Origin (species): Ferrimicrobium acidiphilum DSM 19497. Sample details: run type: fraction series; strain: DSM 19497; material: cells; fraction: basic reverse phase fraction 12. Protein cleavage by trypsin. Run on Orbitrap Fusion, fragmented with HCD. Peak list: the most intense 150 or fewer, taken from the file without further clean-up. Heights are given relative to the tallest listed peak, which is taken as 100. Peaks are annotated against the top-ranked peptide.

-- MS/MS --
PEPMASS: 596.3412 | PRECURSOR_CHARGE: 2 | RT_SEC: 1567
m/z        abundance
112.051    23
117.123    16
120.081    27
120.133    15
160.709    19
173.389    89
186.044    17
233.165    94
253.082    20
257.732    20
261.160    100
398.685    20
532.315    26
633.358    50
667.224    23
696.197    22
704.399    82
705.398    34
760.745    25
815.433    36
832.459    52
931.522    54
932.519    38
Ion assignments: 261.160 (b2); 233.165 (a2); 704.399 (y7); 931.522 (y9); 832.459 (y8); 633.358 (y6); 932.519 (y9 13C); 815.433 (y8-NH3); 705.398 (y7 13C); 120.081 (imm F); 532.315 (y5)
Peptide call: FLVQATGVTQK 99%
Modifications: none
Chemical formula: C54H90N14O16
Theoretical neutral mass: 1190.6659 Da
Explained intensity: 66%
Backbone bonds with an ion: 5 of 10
Taxon: Ferrimicrobium acidiphilum
Observed mass: 1190.668 Da
Residues the ladder does not order: F1-L2, G7-K11